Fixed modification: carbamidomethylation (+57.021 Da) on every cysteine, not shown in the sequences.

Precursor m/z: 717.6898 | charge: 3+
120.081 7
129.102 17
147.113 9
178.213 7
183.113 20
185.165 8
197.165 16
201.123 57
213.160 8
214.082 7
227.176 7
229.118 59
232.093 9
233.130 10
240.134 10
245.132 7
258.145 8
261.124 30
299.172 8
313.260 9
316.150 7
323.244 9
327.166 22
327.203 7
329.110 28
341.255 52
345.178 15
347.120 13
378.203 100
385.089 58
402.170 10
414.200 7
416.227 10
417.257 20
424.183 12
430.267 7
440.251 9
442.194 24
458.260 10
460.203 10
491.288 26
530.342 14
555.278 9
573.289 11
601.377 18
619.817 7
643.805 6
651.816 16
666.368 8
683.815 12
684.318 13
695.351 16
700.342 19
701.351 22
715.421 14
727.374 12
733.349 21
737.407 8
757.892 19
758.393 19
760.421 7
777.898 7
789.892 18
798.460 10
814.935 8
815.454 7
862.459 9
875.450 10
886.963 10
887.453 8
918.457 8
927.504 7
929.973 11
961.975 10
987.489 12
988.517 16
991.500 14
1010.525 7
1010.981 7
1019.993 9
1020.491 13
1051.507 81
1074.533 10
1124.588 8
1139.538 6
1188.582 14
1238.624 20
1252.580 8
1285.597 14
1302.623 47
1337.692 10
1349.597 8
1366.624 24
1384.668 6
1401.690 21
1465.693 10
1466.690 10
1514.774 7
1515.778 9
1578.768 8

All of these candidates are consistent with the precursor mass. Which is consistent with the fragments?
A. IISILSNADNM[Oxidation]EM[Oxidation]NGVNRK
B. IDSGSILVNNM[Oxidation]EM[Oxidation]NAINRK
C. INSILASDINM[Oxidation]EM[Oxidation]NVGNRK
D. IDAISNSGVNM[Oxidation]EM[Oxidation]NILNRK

It's B: IDSGSILVNNM[Oxidation]EM[Oxidation]NAINRK. Matched b and y fragment ions: 6 for A, 20 for B, 5 for C and 7 for D.

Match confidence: confident, 99%
Fragment matches:
147.113,y1
417.257,y3
530.342,y4
601.377,y5
715.421,y6
862.459,y7
991.500,y8
1252.580,y10
1366.624,y11
683.815,y11^2
1465.693,y12
733.349,y12^2
1578.768,y13
789.892,y13^2
918.457,y16^2
961.975,y17^2
229.118,b2
316.150,b3
460.203,b5
573.289,b6
129.102,y1-18
798.460,y7-64
927.504,y8-64
1074.533,y9-64
1188.582,y10-64
1302.623,y11-64
1349.597,y11-17
651.816,y11-64^2
1401.690,y12-64
701.351,y12-64^2
1514.774,y13-64
757.892,y13-64^2
929.973,y17-64^2
1010.981,y18-17^2
442.194,b5-18
555.278,b6-18
201.123,a2
214.082,int SGS-18
232.093,int SGS
240.134,int GSI-18
258.145,int GSI
299.172,int NAI
327.203,int LVN
345.178,int SGSI
347.120,int DSGS
684.318,y11^2 M+1
758.393,y13-64^2 M+1
1466.690,y12 M+1
1515.778,y13-64 M+1